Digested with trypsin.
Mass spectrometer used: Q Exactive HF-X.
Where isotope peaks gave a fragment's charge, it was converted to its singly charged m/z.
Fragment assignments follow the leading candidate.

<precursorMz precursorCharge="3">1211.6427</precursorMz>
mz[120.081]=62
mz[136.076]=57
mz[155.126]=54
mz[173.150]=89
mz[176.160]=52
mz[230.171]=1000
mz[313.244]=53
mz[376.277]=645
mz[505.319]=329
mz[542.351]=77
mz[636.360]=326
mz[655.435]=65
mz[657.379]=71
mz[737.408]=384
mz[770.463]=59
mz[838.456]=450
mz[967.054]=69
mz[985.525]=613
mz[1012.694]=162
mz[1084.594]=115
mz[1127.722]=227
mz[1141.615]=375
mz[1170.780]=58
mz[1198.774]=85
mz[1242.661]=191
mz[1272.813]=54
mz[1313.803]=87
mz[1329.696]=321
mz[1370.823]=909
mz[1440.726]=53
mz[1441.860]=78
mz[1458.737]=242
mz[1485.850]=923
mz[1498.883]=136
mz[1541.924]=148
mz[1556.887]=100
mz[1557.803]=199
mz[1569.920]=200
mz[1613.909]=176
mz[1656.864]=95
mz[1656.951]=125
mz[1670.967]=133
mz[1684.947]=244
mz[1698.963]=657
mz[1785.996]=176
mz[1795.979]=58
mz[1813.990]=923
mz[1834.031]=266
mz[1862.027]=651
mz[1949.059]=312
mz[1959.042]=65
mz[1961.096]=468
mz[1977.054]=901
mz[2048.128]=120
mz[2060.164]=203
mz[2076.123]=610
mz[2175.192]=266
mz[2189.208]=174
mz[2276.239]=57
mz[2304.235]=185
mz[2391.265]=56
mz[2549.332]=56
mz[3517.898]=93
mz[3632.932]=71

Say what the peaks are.
120.081 F immonium, 136.076 Y immonium, 230.171 cleaved tag, 376.277 y1, 505.319 y2, 542.351 PSK[+229.1629] internal, 636.360 y3, 655.435 PSK[+229.1629]I internal, 657.379 b4, 737.408 y4, 770.463 b5, 838.456 y5, 985.525 y6, 1012.694 PSK[+229.1629]IK[+229.1629] internal, 1084.594 y7, 1127.722 b6, 1141.615 y8, 1198.774 PSK[+229.1629]IK[+229.1629]W internal, 1242.661 y9, 1313.803 b7, 1329.696 y10, 1370.823 b8, 1440.726 y11-H2O, 1458.737 y11, 1485.850 b9, 1556.887 b10, 1557.803 y12, 1613.909 b11, 1656.864 y13, 1656.951 a12, 1684.947 b12, 1785.996 a13, 1795.979 b13-H2O, 1813.990 b13, 1949.059 a14, 1959.042 b14-H2O, 1977.054 b14, 2048.128 a15, 2076.123 b15, 2175.192 b16, 2276.239 a17, 2304.235 b17, 2391.265 b18, 2549.332 b20, 3517.898 y26, 3632.932 precursor

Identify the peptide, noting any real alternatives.
DPSK[+229.1629]IK[+229.1629]WGDAGAEYVVESTGVFTTMEK[+229.1629] [near certain, 99%]

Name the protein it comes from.
Glyceraldehyde-3-phosphate dehydrogenase (GAPDH, P04406), residues 81 to 107.

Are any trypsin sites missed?
2 (after K4 and K6).